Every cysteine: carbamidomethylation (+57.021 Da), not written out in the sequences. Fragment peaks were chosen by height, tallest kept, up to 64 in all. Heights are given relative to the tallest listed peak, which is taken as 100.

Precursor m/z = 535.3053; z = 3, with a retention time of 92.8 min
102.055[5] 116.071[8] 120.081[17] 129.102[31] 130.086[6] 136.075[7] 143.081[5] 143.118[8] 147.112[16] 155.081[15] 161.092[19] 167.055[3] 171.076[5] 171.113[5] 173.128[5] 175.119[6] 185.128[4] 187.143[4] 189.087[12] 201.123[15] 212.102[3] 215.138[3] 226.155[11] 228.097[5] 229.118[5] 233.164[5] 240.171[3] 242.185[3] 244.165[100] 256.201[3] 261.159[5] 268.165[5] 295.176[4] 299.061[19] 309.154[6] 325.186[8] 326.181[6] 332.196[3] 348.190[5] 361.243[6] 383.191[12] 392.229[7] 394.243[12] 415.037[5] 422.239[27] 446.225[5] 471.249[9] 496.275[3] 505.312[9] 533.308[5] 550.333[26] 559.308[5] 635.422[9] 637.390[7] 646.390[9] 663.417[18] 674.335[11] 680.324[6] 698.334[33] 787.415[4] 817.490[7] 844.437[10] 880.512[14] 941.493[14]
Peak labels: y1-H2O = 129.102; y1-NH3 = 130.086; y1 = 147.112; PGG internal = 212.102; y2-H2O = 226.155; b2 = 242.185; y2 = 244.165; GIP internal = 268.165; PPGG internal = 309.154; PGGI internal = 325.186; PGID internal = 383.191; PPGGI internal = 422.239; y4 = 446.225; y9++ = 471.249; PGIDL internal = 496.275; b6-NH3 = 533.308; b6 = 550.333; y5 = 559.308; a7 = 635.422; b7-NH3 = 646.390; b7 = 663.417; y6 = 674.335; y7 = 787.415; b9 = 817.490; y8 = 844.437; y9 = 941.493
Peptide call: KLPPGGIPGIDLSDPK (0.70) / KLPPGGLPGIDLSDPK (0.30)
Neutral mass: 1602.894 Da

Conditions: The analysed material came from Homo sapiens. Sample details: method: strong cation exchange fractionation; extract: strong cation exchange peptide fraction; fraction: SCX fraction 4. Proteolytic enzyme: trypsin. Note that fragmentation was by HCD.